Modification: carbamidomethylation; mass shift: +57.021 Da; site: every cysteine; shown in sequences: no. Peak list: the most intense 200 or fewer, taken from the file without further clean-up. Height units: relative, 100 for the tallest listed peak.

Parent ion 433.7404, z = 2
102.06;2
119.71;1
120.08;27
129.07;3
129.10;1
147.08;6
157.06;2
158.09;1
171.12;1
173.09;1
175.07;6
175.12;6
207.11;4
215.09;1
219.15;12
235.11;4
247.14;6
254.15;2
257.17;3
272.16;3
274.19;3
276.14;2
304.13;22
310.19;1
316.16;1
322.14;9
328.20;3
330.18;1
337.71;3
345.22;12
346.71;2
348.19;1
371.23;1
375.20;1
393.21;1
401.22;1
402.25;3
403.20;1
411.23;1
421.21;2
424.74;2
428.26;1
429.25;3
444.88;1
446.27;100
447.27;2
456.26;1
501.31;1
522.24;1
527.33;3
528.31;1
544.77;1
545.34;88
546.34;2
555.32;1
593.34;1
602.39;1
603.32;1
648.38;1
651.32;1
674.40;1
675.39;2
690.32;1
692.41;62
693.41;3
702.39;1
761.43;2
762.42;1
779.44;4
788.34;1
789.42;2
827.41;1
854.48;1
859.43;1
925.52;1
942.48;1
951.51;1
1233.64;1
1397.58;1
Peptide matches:
1) SSFVTAVR: 0.99
Calculated mass: 865.4658 Da
Taxon: Cyprinus carpio
Measured neutral mass: 865.466 Da
Order taken from the database: none
Annotated peaks: imm F 120.08, a2 147.08, b2-H2O 157.06, y1-NH3 158.09, b2 175.07, y1 175.12, internal SF-CO 207.11, internal FV-CO 219.15, internal SF 235.11, internal FV 247.14, internal VTA-H2O 254.15, internal VTA 272.16, y2 274.19, b3-H2O 304.13, b3 322.14, y3-NH3 328.20, internal FVT-H2O 330.18, y6-H2O++ 337.71, y3 345.22, y6++ 346.71, internal FVT 348.19, internal VTAV 371.23, a4 393.21, b4 421.21, y4-H2O 428.26, y4-NH3 429.25, y4 446.27, y4 isotope 447.27, y5-H2O 527.33, y5-NH3 528.31, y5 545.34, y5 isotope 546.34, y6-H2O 674.40, y6-NH3 675.39, y6 692.41, y7-H2O 761.43, y7-NH3 762.42, y7 779.44

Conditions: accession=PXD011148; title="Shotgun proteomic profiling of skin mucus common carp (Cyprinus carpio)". Organism: Cyprinus carpio. Experimental condition: material: skin mucus; treatment: non-exposed control; group: non-exposed control. Peptides were produced with trypsin as the protease. Data acquired on TripleTOF 5600.